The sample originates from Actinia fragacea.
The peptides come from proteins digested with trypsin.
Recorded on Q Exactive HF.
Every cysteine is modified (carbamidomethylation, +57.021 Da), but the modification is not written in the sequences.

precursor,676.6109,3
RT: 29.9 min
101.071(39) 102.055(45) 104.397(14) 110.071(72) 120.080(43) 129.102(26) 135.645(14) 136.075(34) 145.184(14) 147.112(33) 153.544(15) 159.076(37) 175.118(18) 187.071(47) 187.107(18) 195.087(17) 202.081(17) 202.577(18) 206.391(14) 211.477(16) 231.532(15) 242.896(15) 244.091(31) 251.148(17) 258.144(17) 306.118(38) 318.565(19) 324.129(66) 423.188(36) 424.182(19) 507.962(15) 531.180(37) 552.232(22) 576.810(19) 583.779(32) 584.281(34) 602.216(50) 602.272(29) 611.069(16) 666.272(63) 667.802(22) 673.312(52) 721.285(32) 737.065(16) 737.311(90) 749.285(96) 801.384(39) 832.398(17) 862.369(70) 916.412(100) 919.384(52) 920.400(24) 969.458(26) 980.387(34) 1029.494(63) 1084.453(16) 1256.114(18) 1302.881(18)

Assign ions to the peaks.
147.112  y1+
423.188  y3+
552.232  y4+
666.272  y5+
737.311  y6+
980.387  y8+
531.180  b4+
602.216  b5+
749.285  b6+
862.369  b7+
919.384  b8+
129.102  y1-H2O+
258.144  y2-H2O+
602.272  y5-CH4SO+
673.312  y6-CH4SO+
424.182  y7-H2O++
721.285  a6+
324.129  internal-HDA
101.071  imm. Q
102.055  imm. E
110.071  imm. H
120.080  imm. F
136.075  imm. Y

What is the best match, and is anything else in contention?
YDHDAFLGEDQANEM(+15.99)EK
P(correct): 0.90

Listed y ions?
y1, y3, y4, y5, y6 and y8.

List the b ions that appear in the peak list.
b4, b5, b6, b7 and b8.